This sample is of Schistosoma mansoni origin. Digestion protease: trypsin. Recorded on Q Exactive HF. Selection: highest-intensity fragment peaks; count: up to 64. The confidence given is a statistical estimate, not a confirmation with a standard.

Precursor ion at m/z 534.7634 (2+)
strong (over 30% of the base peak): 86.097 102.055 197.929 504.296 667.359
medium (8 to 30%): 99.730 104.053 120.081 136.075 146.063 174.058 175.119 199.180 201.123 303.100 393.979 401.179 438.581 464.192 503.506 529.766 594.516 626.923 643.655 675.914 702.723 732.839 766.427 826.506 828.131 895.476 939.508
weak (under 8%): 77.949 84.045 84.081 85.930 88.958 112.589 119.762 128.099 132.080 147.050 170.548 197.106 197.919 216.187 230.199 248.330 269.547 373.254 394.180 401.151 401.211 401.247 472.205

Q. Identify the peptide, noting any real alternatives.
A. (+42.01)-MEVYMVVR
How sure: very high
Other possibilities: none close

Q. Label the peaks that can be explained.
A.
mz,ion
667.36,y5
102.06,immonium E
504.30,y4
136.08,immonium Y
895.48,y7
175.12,y1
303.10,b2
174.06,b1
146.06,a1
766.43,y6
104.05,immonium M
84.05,immonium E-H2O
373.25,y3
394.18,internal-VYM

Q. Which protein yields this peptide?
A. Putative elongin B (A0A5K4EHA3), residues 1 to 8.